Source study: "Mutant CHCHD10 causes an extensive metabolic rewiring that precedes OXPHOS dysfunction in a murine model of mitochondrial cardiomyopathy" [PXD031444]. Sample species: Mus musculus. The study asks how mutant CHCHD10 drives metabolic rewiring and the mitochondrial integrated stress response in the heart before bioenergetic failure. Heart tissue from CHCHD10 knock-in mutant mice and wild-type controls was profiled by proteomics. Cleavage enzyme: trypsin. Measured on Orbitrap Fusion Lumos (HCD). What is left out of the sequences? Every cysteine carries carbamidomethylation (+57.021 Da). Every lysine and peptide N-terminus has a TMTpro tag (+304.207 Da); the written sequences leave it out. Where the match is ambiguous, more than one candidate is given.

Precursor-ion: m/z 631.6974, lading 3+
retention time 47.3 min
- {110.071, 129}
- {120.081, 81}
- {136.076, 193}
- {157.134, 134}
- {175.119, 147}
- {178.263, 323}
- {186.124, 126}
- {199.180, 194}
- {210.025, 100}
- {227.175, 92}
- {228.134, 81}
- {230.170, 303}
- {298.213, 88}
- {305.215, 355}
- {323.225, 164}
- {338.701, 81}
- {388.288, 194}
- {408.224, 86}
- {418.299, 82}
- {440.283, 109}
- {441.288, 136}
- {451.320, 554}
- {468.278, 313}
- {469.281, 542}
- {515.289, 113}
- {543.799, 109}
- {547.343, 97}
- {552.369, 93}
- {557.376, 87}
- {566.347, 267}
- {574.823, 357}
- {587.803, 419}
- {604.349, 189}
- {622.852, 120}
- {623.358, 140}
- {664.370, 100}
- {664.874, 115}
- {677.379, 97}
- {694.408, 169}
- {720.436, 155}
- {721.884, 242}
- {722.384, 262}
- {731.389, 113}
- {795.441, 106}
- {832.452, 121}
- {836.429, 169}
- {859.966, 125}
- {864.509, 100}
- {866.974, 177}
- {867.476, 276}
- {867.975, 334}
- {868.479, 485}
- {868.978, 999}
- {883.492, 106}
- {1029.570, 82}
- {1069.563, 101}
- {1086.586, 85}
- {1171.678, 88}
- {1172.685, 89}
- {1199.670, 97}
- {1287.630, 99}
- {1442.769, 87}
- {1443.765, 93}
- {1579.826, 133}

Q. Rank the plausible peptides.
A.
1. RLYYEGLQDK (confidence 0.98)

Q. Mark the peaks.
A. 451.320 = y1+; 566.347 = y2+; 694.408 = y3+; 864.509 = y5+; 1029.570 = b5+; 515.289 = b5++; 1086.586 = b6+; 543.799 = b6++; 1199.670 = b7+; 664.370 = b8++; 1442.769 = b9+; 721.884 = b9++; 677.379 = y3-NH3+; 338.701 = y3-H2O++; 557.376 = b2-NH3+; 720.436 = b3-NH3+; 883.492 = b4-NH3+; 1069.563 = b6-NH3+; 1171.678 = a7+; 136.076 = imm(Y); 305.215 = intact tag; 664.874 = b8++ isotope; 722.384 = b9++ isotope; 1172.685 = a7+ isotope; 1443.765 = b9+ isotope